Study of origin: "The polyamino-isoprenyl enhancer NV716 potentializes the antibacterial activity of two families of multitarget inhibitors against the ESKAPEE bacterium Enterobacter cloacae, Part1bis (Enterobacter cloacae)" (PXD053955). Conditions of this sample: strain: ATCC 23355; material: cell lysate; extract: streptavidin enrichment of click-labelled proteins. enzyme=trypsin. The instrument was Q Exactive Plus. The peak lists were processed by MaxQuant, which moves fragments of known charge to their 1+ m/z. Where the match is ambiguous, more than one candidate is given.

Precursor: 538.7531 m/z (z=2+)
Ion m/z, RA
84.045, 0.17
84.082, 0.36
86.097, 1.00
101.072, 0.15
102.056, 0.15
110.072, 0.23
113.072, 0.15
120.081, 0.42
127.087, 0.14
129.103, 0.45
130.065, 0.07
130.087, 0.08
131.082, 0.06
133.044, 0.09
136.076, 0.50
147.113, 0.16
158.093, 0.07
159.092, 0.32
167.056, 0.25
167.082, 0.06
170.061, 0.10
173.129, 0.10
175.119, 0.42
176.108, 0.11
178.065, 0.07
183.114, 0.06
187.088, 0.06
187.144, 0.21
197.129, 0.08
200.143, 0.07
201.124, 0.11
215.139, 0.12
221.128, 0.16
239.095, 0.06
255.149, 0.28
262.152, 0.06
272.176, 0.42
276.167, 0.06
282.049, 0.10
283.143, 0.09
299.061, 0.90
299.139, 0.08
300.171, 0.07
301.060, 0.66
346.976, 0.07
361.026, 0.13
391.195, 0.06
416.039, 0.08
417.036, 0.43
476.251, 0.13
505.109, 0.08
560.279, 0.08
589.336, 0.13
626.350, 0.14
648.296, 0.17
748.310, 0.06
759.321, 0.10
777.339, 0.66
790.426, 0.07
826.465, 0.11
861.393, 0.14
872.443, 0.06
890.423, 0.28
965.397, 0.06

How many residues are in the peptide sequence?
It has 8 residues.

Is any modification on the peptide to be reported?
None to report.

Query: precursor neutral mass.
With 1.00728 as the proton mass, (m/z − 1.00728) × 2 = 1075.492 Da.

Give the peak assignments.
* 84.05 = imm E-H2O
* 86.10 = imm L/I
* 101.07 = imm Q
* 102.06 = imm E
* 158.09 = y1-NH3
* 159.09 = imm W
* 175.12 = y1
* 272.18 = a2
* 300.17 = b2
* 391.20 = y3
* 648.30 = y5
* 777.34 = y6
* 890.42 = y7

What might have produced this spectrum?
WLEQETDR [99%]

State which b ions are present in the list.
b2.

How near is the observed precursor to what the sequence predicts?
theoretical_mz=538.7540; error=-1.7 ppm.

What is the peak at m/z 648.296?
The peak at m/z 648.296 belongs to y5, i.e. the last 5 residues (QETDR), charge 1+.

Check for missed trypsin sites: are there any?
None.